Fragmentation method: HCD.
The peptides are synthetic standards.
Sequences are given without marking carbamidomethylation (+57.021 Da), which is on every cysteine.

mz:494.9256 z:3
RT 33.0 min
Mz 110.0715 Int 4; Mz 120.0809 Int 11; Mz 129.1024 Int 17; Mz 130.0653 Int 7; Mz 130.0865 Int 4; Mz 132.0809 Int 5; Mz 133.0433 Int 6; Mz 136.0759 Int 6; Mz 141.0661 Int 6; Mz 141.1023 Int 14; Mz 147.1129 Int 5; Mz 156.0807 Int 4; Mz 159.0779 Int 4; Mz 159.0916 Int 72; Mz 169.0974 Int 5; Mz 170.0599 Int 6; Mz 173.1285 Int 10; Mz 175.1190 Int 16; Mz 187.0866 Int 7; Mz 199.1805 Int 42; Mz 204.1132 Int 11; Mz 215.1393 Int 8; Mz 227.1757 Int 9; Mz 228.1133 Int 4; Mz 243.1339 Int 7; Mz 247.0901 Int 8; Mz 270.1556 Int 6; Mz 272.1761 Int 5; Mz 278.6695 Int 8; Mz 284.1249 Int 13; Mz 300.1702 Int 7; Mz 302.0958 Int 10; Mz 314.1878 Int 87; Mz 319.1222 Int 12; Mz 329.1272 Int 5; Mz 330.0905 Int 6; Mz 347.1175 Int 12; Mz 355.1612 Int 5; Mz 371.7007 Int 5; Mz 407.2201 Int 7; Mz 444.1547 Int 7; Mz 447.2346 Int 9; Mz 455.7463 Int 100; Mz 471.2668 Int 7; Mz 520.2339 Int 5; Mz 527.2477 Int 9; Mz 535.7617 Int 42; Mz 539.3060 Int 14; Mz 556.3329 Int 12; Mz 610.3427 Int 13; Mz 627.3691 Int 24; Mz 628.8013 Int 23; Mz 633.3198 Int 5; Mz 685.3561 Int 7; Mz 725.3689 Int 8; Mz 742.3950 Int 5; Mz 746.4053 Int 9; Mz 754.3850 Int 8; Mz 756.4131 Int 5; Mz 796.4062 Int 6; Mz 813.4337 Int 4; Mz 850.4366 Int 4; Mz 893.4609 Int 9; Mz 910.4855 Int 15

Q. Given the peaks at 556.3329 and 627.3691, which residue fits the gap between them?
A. It works out to 71.0362, which fits alanine (A) (residue mass 71.0371).

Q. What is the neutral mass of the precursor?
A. The m/z less the proton mass (1.00728), all multiplied by 3, is 1481.755 Da.

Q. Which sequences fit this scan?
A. LLWCPADAPGRAR (99%)

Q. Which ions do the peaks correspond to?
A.
175.1190: y1
556.3329: y5
278.6695: y5++
627.3691: y6
314.1878: y6++
742.3950: y7
371.7007: y7++
813.4337: y8
407.2201: y8++
910.4855: y9
455.7463: y9++
535.7617: y10++
628.8013: y11++
227.1757: b2
539.3060: y5-NH3
270.1556: y5-NH3++
610.3427: y6-NH3
725.3689: y7-NH3
796.4062: y8-NH3
893.4609: y9-NH3
447.2346: y9-NH3++
527.2477: y10-NH3++
199.1805: a2
141.1023: internal-PA-CO
169.0974: internal-PA
272.1761: internal-LW-CO
284.1249: internal-PAD
300.1702: internal-LW
319.1222: internal-WC-CO
329.1272: internal-CPA
347.1175: internal-WC
355.1612: internal-PADA
444.1547: internal-CPAD
133.0433: imm C(cam)
159.0916: imm W

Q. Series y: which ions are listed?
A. y1, y5, y6, y7, y8, y9, y10 and y11.

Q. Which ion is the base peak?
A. m/z 455.7463 represents y9++, namely the last 9 residues (PADAPGRAR), charge 2+.

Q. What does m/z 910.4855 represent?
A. Identity of m/z 910.4855: y9 - the last 9 residues (PADAPGRAR), charge 1+.

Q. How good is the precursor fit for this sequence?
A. Theoretical m/z 494.9260; mass error -0.8 ppm.